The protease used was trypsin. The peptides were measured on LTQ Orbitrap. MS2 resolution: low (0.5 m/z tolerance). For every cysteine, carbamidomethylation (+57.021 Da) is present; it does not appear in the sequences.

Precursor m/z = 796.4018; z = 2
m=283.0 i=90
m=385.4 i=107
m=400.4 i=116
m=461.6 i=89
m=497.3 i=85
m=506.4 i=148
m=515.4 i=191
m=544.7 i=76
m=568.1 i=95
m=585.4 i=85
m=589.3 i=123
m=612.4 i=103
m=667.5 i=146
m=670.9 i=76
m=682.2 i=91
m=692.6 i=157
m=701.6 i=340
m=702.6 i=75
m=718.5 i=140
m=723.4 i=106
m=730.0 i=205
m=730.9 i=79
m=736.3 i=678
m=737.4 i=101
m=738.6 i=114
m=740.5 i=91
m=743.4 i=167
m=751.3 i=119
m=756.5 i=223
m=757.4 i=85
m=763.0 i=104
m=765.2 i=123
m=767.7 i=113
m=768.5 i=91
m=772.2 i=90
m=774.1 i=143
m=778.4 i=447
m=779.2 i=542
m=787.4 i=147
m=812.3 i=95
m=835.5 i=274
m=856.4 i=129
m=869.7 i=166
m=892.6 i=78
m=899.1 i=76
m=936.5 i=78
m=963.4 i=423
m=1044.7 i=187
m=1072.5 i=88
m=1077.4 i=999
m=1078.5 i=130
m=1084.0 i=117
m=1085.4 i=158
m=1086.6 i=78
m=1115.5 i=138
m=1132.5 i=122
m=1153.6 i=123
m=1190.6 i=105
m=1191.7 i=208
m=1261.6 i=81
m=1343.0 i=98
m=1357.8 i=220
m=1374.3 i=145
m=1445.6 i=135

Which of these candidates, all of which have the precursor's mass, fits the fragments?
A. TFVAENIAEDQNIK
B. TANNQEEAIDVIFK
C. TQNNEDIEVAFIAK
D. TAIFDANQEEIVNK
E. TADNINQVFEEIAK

Pick E, TADNINQVFEEIAK.

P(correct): 99%
Interpreted peaks:
589.3 y5
736.3 y6
835.5 y7
963.4 y8
1077.4 y9
1190.6 y10
856.4 b8
1132.5 b10
1261.6 b11
1445.6 b13
701.6 y12-H2O^2+
497.3 b5-H2O
1115.5 b10-NH3
787.4 parent-H2O^2+
737.4 y6 iso1
1078.5 y9 iso1